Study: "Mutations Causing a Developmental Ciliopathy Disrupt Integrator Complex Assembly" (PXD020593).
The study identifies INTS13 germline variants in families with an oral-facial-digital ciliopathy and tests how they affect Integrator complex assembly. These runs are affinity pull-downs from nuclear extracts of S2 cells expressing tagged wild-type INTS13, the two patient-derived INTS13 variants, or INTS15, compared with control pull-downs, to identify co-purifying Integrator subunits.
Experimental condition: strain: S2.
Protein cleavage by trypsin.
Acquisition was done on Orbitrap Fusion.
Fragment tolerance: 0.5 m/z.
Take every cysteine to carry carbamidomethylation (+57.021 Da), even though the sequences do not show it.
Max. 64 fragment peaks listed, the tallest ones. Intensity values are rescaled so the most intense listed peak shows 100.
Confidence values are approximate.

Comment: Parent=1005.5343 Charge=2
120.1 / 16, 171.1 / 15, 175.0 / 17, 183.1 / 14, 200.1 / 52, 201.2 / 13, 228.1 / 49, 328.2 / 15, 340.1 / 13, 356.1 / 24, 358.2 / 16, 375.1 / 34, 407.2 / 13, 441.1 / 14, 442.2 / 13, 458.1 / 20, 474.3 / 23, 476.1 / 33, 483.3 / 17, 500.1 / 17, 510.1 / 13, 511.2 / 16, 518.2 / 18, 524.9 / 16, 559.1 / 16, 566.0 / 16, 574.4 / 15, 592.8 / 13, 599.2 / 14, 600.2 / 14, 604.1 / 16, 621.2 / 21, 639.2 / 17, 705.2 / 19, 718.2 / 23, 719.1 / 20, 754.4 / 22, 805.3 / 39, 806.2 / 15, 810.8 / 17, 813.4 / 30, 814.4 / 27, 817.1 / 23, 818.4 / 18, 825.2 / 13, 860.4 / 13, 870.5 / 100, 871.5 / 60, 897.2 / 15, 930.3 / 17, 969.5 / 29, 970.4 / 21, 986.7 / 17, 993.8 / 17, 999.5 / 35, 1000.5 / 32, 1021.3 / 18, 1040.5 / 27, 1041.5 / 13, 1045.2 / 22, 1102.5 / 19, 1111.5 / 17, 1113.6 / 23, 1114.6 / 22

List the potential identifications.
NIFTYMEAAVGPLELLTK
Reliability: 0.99

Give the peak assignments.
474.3 y4 | 813.4 y7 | 870.5 y8 | 969.5 y9 | 1040.5 y10 | 1111.5 y11 | 818.4 y15^2 | 228.1 b2 | 375.1 b3 | 476.1 b4 | 639.2 b5 | 358.2 b3-NH3 | 458.1 b4-H2O | 621.2 b5-H2O | 200.1 a2 | 120.1 Imm-F | 871.5 y8 13C

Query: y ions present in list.
y4, y7, y8, y9, y10, y11 and y15.

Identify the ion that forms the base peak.
The ion at m/z 870.5 is y8, corresponding to the last 8 residues (GPLELLTK), charge 1+.

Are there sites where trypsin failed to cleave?
No site was missed.

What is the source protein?
SD11312p (Lsm11, Q8MRZ3, Drosophila melanogaster), residues 119 to 136.